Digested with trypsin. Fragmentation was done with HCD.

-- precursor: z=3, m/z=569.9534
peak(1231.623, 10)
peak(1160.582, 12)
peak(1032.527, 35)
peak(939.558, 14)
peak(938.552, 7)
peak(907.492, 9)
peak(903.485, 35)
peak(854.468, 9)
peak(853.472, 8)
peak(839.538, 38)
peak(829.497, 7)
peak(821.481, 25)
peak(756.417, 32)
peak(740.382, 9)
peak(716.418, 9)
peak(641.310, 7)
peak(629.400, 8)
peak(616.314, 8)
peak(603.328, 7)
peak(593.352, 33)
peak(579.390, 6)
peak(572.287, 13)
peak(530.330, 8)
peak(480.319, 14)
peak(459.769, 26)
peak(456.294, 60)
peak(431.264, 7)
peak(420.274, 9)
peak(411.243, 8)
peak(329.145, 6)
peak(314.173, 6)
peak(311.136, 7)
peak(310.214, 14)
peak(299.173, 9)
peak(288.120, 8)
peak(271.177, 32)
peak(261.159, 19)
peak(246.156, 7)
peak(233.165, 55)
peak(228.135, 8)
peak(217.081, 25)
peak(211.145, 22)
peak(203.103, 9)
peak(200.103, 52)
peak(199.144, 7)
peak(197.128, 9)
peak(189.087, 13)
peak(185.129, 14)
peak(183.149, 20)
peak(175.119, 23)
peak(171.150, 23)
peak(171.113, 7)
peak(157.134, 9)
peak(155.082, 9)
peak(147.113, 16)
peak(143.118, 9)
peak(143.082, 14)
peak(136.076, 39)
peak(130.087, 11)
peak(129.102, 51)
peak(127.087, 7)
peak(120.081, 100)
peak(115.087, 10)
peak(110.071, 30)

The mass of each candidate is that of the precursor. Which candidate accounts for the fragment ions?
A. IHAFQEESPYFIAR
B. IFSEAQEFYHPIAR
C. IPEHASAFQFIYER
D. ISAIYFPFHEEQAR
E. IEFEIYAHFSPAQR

Final answer: B, IFSEAQEFYHPIAR. b and y ions matched: 3 for A, 11 for B, 5 for C, 2 for D and 1 for E.

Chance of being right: 0.99
Peak assignments:
110.07	Imm-H
120.08	Imm-F
136.08	Imm-Y
157.13	internal IA-CO
175.12	y1
183.15	internal PI-CO
185.13	internal IA
189.09	internal SE-CO
200.10	internal AQ
211.15	internal PI
217.08	internal SE
233.17	a2
246.16	y2
261.16	b2
288.12	internal SEA
311.14	internal EAQ-H2O
329.15	internal EAQ
456.29	y4
572.29	y9-NH3(2+)
593.35	y5
616.31	y10(2+)
756.42	y6
903.49	y7
1032.53	y8
1160.58	y9
1231.62	y10